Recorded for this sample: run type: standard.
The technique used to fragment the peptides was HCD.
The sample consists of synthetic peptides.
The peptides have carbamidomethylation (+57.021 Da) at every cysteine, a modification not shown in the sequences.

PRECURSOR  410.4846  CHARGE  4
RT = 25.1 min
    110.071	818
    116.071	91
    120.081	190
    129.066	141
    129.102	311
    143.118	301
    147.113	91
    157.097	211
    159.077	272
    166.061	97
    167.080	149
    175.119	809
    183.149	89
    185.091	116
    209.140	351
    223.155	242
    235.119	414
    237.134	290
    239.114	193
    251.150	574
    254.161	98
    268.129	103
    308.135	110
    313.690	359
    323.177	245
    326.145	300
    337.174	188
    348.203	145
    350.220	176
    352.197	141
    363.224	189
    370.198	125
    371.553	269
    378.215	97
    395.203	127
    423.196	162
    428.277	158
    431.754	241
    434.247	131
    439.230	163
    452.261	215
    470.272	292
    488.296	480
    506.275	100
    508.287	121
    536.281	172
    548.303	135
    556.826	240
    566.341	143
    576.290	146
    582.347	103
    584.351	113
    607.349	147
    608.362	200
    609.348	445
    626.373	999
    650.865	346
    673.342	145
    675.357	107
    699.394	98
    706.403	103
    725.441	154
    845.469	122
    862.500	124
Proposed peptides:
1) AGLPSTHLHVPTPRR, probability 0.99
Modified residues: none; Molecular formula: C72H119N25O19; Calculated mass: 1637.9114 Da; Error: -1.3 ppm; Explained intensity: 71%; Bond coverage: 11 of 14
Assigned peaks: y(1) 175.12; y(3) 428.28; y(5) 626.37; y(5)^2 313.69; y(6) 725.44; y(6)^2 363.22; y(7) 862.50; y(7)^2 431.75; y(8)^2 488.30; y(9)^2 556.83; y(9)^3 371.55; y(10)^2 607.35; y(11)^2 650.87; y(11)^3 434.25; y(12)^2 699.39; b(2) 129.07; y(5)-H2O 608.36; y(5)-NH3 609.35; y(7)-NH3 845.47; internal PS-CO 157.10; internal PS-H2O 167.08; internal PS 185.09; internal HV-CO 209.14; internal HL-CO 223.16; internal HV 237.13; internal TH 239.11; internal HL 251.15; internal PR 254.16; internal STH-H2O 308.14; internal STH 326.15; internal LHV 350.22; internal THL 352.20; internal PSTH 423.20; internal STHL 439.23; internal PTPR 452.26; internal PSTHL 536.28; internal PSTHLH 673.34; imm(H) 110.07